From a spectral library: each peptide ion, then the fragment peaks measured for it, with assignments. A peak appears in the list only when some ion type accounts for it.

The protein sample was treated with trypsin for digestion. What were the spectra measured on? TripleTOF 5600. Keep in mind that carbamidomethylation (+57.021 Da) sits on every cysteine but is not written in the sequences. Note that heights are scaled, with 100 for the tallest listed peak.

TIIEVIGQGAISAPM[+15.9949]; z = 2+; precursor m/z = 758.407
166.052;7% = y1
187.145;3% = a2
215.140;4% = b2
243.132;7% = int. IE
263.105;100% = y2
334.141;7% = y3
421.173;9% = y4
457.265;5% = b4
538.324;12% = b5-H2O
556.334;10% = b5
662.306;8% = y7
669.422;7% = b6
790.378;3% = y8
847.406;11% = y9
854.505;12% = b8
911.517;5% = b9
960.473;4% = y10
964.542;4% = b10-H2O
982.561;12% = b10
1059.538;3% = y11
1067.645;3% = a11
1077.645;3% = b11-H2O
1095.645;16% = b11
1164.659;3% = b12-H2O
1182.669;4% = b12
1236.677;5% = b13-NH3
1253.714;11% = b13
Conf.: secure

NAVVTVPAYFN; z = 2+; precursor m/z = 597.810
120.081;38% = Imm-F
133.061;19% = y1
136.076;18% = Imm-Y
141.101;6% = int. PA-CO
169.097;16% = int. PA
186.088;15% = b2
257.165;6% = a3
263.102;9% = y2-NH3
268.126;11% = b3-NH3
280.127;22% = y2
285.155;55% = b3
332.161;31% = int. PAY
384.224;17% = b4
443.196;6% = y3
467.260;37% = b5-H2O
479.229;16% = int. PAYF
485.267;10% = b5
566.331;41% = b6-H2O
567.321;9% = b6-NH3
584.338;15% = b6
594.249;7% = y5-NH3
611.280;100% = y5
710.346;8% = y6
811.388;6% = y7
897.485;6% = b9-H2O
915.490;6% = b9
Conf.: secure